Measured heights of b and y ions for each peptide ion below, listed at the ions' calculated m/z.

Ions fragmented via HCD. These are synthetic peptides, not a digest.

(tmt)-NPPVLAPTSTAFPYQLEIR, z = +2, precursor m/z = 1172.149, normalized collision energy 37
1. 175.12|11 y1
2. 288.20|18 y2
3. 344.21|100 b1
4. 417.25|2 y3
5. 441.27|21 b2
6. 530.33|3 y4
7. 538.32|3 b3
8. 637.39|22 b4
9. 658.39|2 y5
10. 750.47|22 b5
11. 821.51|18 b6
12. 918.50|13 y7
13. 1000.55|15 y18(2+)
14. 1065.57|5 y8
15. 1136.61|4 y9
16. 1237.66|3 y10
17. 1278.73|2 b11
18. 1324.69|3 y11
19. 1425.79|3 b12
20. 1522.79|26 y13
21. 1593.83|8 y14
22. 1706.91|4 y15
23. 1903.03|2 y17

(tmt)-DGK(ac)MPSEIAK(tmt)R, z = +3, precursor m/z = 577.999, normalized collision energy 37
1. 175.12|37 y1
2. 286.67|11 b3(2+)
3. 302.21|5 y3(2+)
4. 345.20|27 b1
5. 352.19|2 b4(2+)
6. 358.75|65 y4(2+)
7. 400.71|2 b5(2+)
8. 402.22|3 b2
9. 423.27|6 y5(2+)
10. 444.23|4 b6(2+)
11. 515.32|35 y7(2+)
12. 532.38|2 y2
13. 572.32|100 b3
14. 580.84|17 y8(2+)
15. 603.41|8 y3
16. 665.89|4 y9(2+)
17. 694.40|72 y10(2+)
18. 703.36|73 b4
19. 716.50|7 y4
20. 779.44|36 b10(2+)
21. 887.45|6 b6
22. 932.57|5 y6
23. 1016.49|25 b7
24. 1029.63|31 y7
25. 1129.58|2 b8
26. 1160.67|5 y8
27. 1200.61|3 b9

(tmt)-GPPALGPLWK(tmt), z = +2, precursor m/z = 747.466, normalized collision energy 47
1. 287.19|100 b1
2. 376.28|78 y1
3. 384.24|41 b2
4. 481.30|6 b3
5. 552.33|60 b4
6. 562.36|50 y2
7. 665.42|17 b5
8. 675.44|8 y3
9. 722.44|24 b6
10. 772.49|20 y4
11. 829.51|28 y5
12. 932.58|2 b8
13. 942.60|6 y6
14. 1013.63|3 y7
15. 1110.69|2 y8
16. 1207.74|3 y9

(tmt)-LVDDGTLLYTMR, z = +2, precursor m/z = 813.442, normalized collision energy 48
1. 175.12|100 y1
2. 306.16|24 y2
3. 343.25|100 b1
4. 407.21|13 y3
5. 442.32|32 b2
6. 557.35|42 b3
7. 570.27|11 y4
8. 672.38|46 b4
9. 683.35|7 y5
10. 729.40|37 b5
11. 796.44|4 y6
12. 830.45|57 b6
13. 943.53|16 b7
14. 954.51|26 y8
15. 1056.61|3 b8
16. 1069.53|8 y9
17. 1184.56|3 y10
18. 1283.63|2 y11
19. 1451.77|1 b11

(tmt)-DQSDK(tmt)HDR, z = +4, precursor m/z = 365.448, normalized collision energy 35
1. 175.12|100 y1
2. 214.11|63 y3(2+)
3. 262.16|23 y4(3+)
4. 290.15|69 y2
5. 345.20|92 b1
6. 392.73|32 y4(2+)
7. 427.20|41 y3
8. 450.25|23 y5(2+)
9. 473.26|30 b2
10. 493.76|14 y6(2+)
11. 516.79|8 b5(2+)
12. 560.29|10 b3
13. 675.31|22 b4